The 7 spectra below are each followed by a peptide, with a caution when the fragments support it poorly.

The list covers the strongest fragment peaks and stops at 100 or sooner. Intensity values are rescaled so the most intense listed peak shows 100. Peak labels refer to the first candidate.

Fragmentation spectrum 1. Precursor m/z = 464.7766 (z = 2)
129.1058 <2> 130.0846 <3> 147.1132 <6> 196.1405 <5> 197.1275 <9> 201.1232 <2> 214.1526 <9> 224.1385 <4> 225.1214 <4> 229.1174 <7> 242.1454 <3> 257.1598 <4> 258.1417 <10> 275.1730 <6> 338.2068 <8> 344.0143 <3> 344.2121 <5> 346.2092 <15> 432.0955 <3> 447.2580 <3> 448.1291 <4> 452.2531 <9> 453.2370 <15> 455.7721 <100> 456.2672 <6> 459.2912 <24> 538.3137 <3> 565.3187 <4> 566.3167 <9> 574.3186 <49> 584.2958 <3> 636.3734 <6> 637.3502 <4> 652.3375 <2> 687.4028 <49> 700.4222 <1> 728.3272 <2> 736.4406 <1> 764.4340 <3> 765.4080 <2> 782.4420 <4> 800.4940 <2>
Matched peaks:
ion	m/z
y(1) +K	147.1132
y(2) +Q	275.1730
y(3) +A	346.2092
y(4) +L	459.2912
y(5) +D	574.3186
y(6) +L	687.4028
y(6)^2	344.2121
y(7) +L	800.4940
b(2) +QL	242.1454
b(7)	782.4420
y(1)-17	130.0846
y(2)-18	257.1598
y(2)-17	258.1417
b(2)-18	224.1385
b(2)-17	225.1214
b(3)-17	338.2068
b(4)-18	452.2531
b(4)-17	453.2370
b(5)-17	566.3167
b(6)-18	636.3734
b(6)-17	637.3502
b(7)-18	764.4340
b(7)-17	765.4080
a(2)	214.1526
prec-18^2	455.7721
prec-17^2	456.2672
internal LD-28	201.1232
internal LD	229.1174
Top candidate: QLLDLAQK
Assignment confidence: confident, 99%
Error: -0.3 ppm
Matched intensity: 89%
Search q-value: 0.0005
Protein match: Cytochrome b-c1 complex subunit 1, mitochondrial (UQCRC1, A0A4X1T0P2)
Order not shown by the fragments: none

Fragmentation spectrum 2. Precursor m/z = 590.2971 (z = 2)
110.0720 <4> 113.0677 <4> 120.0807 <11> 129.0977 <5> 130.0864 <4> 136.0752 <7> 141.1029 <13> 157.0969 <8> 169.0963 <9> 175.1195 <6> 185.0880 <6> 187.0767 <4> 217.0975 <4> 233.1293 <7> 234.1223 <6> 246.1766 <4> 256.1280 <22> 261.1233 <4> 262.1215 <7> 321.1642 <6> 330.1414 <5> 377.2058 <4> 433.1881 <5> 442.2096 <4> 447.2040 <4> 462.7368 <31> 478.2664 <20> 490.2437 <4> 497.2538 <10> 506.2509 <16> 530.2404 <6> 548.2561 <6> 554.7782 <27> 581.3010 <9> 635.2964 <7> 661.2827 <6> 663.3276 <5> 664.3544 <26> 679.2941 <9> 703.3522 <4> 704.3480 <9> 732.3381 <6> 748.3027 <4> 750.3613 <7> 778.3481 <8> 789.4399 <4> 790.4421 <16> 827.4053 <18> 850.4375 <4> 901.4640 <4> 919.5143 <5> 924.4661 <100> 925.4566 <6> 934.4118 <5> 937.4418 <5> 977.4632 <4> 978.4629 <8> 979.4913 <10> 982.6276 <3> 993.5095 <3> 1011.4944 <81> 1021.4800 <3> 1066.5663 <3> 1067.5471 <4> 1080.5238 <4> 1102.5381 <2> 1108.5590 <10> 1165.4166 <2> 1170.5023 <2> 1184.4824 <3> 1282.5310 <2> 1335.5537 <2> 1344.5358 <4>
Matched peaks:
ion	m/z
y(2) +VK	246.1766
y(4) +TM	478.2664
y(5) +W	664.3544
y(6) +Y	827.4053
y(7) +P	924.4661
y(7)^2	462.7368
y(8) +S	1011.4944
y(8)^2	506.2509
y(9) +P	1108.5590
y(9)^2	554.7782
b(2) +AP	169.0963
b(3) +S	256.1280
b(8)	934.4118
y(1)-17	130.0864
y(8)-18^2	497.2538
a(2)	141.1029
prec-18^2	581.3010
internal PY-28	233.1293
internal PY	261.1233
internal PYW	447.2040
internal PYWTM	679.2941
internal PSPYWT	732.3381
Imm-Y	136.0752
Top candidate: APSPYWTMVK
Assignment confidence: confident, 99%
Error: +0.2 ppm
Matched intensity: 63%
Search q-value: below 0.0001
Order not shown by the fragments: T7-M8, V9-K10

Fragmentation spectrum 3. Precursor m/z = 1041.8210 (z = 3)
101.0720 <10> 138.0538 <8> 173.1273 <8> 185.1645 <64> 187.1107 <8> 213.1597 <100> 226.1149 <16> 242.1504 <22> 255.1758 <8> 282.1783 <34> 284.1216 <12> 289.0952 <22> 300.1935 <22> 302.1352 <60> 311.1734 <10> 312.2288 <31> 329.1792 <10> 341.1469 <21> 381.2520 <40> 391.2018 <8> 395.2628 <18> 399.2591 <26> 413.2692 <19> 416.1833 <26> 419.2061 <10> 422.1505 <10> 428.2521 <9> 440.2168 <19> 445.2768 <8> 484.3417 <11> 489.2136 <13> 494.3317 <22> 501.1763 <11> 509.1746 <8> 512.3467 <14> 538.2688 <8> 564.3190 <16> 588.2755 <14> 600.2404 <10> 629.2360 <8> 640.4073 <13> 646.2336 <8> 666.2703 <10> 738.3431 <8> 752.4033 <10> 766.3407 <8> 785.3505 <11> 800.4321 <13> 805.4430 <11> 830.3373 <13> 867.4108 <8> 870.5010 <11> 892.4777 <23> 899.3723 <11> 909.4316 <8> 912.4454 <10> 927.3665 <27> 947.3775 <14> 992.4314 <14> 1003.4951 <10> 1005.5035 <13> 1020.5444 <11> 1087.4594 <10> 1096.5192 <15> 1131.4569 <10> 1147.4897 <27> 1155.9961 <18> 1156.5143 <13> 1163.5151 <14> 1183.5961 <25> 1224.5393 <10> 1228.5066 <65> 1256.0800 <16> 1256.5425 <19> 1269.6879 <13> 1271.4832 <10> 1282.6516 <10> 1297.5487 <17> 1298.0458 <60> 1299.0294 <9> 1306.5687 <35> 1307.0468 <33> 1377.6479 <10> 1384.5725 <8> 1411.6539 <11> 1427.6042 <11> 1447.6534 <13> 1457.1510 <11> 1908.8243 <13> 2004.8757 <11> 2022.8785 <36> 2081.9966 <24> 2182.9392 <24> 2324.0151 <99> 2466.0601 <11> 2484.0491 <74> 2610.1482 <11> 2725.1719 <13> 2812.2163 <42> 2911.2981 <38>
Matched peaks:
ion	m/z
y(3) +PGE	302.1352
y(4) +N	416.1833
y(8)	947.3775
y(10) +PS	1131.4569
y(11) +P	1228.5066
y(18)^2	992.4314
y(21) +PQD	2324.0151
y(22) +C[+57.0215]	2484.0491
y(23)^2 +Q	1306.5687
y(24) +L	2725.1719
y(25) +S	2812.2163
y(26) +V	2911.2981
b(2) +VI	213.1597
b(3) +V	312.2288
b(4) +S	399.2591
b(5) +L	512.3467
b(6) +Q	640.4073
b(7) +C[+57.0215]	800.4321
b(25)^2	1411.6539
y(3)-18	284.1216
y(22)-18	2466.0601
y(23)-18^2	1297.5487
y(23)-17^2	1298.0458
y(26)-17^2	1447.6534
b(4)-18	381.2520
b(5)-18	494.3317
a(2)	185.1645
internal LQ	242.1504
internal QC[+57.0215]	289.0952
internal IVS	300.1935
internal PQD	341.1469
internal PPSH	419.2061
internal C[+57.0215]FN	422.1505
internal VSLQ	428.2521
internal PQDV	440.2168
internal SLQC[+57.0215]	489.2136
internal C[+57.0215]PQD	501.1763
internal PPSHSC[+57.0215]	666.2703
Imm-Q	101.0720
Top candidate: VIVSLQC[+57.0215]PQDVGVRPSC[+57.0215]PPSHSC[+57.0215]FNPGE
Assignment confidence: probable, 90%
Error: +1.3 ppm
Matched intensity: 57%
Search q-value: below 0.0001
Order not shown by the fragments: V1-I2, P8-D10, V11-C17, P19-S20, H21-F24, P26-E28

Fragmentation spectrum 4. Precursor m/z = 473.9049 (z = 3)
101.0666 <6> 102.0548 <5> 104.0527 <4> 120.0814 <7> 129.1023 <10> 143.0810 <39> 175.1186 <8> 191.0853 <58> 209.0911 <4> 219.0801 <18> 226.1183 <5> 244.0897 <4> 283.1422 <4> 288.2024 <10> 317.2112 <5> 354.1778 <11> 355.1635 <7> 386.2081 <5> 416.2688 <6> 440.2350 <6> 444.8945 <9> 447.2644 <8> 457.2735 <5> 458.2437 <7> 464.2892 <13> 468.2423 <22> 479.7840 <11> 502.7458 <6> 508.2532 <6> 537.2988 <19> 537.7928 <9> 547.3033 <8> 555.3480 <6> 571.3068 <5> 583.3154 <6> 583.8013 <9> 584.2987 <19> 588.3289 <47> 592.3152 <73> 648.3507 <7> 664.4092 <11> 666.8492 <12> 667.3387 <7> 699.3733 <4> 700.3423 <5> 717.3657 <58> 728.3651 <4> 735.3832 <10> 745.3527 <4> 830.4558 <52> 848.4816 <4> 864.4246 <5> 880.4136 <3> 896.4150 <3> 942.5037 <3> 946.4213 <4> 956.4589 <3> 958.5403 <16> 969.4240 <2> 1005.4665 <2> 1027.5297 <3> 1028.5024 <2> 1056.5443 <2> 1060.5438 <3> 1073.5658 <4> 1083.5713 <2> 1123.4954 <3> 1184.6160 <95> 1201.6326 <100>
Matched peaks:
ion	m/z
y(1) +R	175.1186
y(2) +L	288.2024
y(4) +NW	588.3289
y(5) +E	717.3657
y(6) +L	830.4558
y(7) +K	958.5403
y(7)^2	479.7840
y(8) +D	1073.5658
y(8)^2	537.2988
y(9) +Q	1201.6326
y(10)^2 +M	666.8492
y(10)^3	444.8945
b(2) +SM	219.0801
b(8)	946.4213
y(4)-17	571.3068
y(5)-17	700.3423
y(8)-17	1056.5443
y(9)-17	1184.6160
y(9)-18^2	592.3152
a(2)	191.0853
Imm-E	102.0548
Imm-M	104.0527
Top candidate: SMQDKLENWLR
Assignment confidence: confident, 99%
Error: -3.4 ppm
Matched intensity: 65%
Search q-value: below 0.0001
Protein match: Mitochondria-eating protein (SPATA18, D5K8A2)
Order not shown by the fragments: none

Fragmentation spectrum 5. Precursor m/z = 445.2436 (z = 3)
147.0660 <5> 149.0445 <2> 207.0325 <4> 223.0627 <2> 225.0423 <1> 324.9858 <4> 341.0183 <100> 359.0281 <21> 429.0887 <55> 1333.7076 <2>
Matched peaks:
ion	m/z
prec	1333.7076
Top candidate: LM[+15.9949]KELEQLASR
Assignment confidence: possible, 60%
Could also be: something else - possible, 40%

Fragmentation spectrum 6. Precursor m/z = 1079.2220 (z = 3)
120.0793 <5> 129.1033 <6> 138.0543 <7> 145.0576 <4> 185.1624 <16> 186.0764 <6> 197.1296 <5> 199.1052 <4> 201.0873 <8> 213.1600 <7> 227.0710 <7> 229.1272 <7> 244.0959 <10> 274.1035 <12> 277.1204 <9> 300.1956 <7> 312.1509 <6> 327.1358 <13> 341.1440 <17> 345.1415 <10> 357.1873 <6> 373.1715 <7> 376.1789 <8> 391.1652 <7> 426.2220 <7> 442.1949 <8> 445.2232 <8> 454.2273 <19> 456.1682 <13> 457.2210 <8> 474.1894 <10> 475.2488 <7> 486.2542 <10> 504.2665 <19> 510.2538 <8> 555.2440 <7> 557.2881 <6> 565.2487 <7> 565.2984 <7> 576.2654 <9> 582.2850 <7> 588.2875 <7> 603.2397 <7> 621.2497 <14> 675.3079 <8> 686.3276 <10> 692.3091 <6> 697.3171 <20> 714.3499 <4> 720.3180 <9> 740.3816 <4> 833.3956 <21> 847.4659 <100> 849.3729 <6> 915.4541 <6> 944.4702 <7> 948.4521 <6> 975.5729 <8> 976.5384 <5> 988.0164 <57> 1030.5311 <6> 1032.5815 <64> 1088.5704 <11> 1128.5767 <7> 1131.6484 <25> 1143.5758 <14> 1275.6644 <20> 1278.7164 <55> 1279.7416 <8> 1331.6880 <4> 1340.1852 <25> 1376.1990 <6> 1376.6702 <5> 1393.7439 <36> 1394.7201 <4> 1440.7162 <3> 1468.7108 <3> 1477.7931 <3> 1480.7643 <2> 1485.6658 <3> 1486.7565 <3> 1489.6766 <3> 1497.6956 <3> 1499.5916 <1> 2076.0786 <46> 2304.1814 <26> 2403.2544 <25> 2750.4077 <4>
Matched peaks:
ion	m/z
y(7)	847.4659
y(9) +GK	1032.5815
y(10) +V	1131.6484
y(11) +F	1278.7164
y(12) +D	1393.7439
y(17)^2	988.0164
y(18) +T	2076.0786
y(20) +EV	2304.1814
y(21) +V	2403.2544
y(22)^2 +F	1275.6644
y(23)^2 +E	1340.1852
y(24) +A	2750.4077
b(2) +IV	213.1600
b(5) +SGE	486.2542
b(6) +A	557.2881
b(7) +E	686.3276
b(8) +F	833.3956
a(2)	185.1624
internal PV	197.1296
internal TP	199.1052
internal EA	201.0873
internal SGE	274.1035
internal EF	277.1204
internal PEN	341.1440
internal SGEA	345.1415
internal VSGE	373.1715
internal TPEN	442.1949
internal PENL	454.2273
internal PENLQ	582.2850
internal PENLQD	697.3171
Imm-F	120.0793
Top candidate: IVSGEAEFVEVTPENLQDFVGKPVFTVER
Assignment confidence: confident, 99%
Error: -0.2 ppm
Matched intensity: 64%
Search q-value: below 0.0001
Protein match: Lon protease homolog, mitochondrial (LONP1, A0A8D1J7Z7)
Order not shown by the fragments: I1-V2, S3-E5, E10-V11, P13-Q17, G21-K22, P23-R29

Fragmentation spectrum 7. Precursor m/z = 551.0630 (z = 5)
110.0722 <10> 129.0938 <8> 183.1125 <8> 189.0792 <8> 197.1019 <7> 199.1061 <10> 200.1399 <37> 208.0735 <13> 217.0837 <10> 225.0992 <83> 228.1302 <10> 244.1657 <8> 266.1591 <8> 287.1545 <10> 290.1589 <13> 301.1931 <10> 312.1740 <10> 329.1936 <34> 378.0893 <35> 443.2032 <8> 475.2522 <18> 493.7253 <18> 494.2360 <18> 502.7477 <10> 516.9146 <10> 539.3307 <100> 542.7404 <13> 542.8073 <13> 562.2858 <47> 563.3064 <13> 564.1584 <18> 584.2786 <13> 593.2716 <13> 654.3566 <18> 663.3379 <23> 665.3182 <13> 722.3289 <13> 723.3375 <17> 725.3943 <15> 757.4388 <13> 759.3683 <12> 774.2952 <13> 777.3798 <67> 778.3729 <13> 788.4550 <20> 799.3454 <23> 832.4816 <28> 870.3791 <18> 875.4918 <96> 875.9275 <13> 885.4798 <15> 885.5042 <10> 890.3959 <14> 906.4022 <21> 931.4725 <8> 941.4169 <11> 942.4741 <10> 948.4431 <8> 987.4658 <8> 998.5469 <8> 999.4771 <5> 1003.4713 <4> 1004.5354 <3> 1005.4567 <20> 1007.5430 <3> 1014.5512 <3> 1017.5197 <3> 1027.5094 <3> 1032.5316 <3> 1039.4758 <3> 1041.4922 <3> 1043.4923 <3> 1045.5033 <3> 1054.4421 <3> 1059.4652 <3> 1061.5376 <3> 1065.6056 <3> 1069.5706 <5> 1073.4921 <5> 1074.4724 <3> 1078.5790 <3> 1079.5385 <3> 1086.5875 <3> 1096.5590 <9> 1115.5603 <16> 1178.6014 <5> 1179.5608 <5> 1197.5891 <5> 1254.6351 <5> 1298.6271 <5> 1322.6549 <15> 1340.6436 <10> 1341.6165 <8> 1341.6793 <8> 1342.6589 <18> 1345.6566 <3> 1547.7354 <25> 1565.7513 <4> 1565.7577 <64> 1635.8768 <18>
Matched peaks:
ion	m/z
y(2) +PK	244.1657
y(5) +SSG	475.2522
y(6) +S	562.2858
y(7) +T	663.3379
y(10) +PEN	1003.4713
b(2) +SH	225.0992
b(7)	777.3798
b(9) +EH	1043.4923
y(10)-17^2	493.7253
y(11)-17	1073.4921
b(14)-17	1547.7354
a(2)	197.1019
Imm-H	110.0722
Top candidate: SHPEPTKEHYITGSPSPENTSSSGPK
Assignment confidence: probable, 90%
Error: +0.1 ppm
Matched intensity: 22%
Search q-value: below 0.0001
Protein match: Pyruvate kinase (PKM, A0A8D1R5D2)
Order not shown by the fragments: S1-H2, P3-K7, E8-H9, Y10-S16, P17-N19, S22-G24, P25-K26

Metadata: The sample was sourced from Sus scrofa domesticus. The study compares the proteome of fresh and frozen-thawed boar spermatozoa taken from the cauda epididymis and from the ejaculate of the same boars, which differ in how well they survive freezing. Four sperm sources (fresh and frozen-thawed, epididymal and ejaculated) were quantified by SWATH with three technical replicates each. Conditions of this sample: material: spermatozoa. The enzyme used for digestion was trypsin. Data acquired on TripleTOF 5600.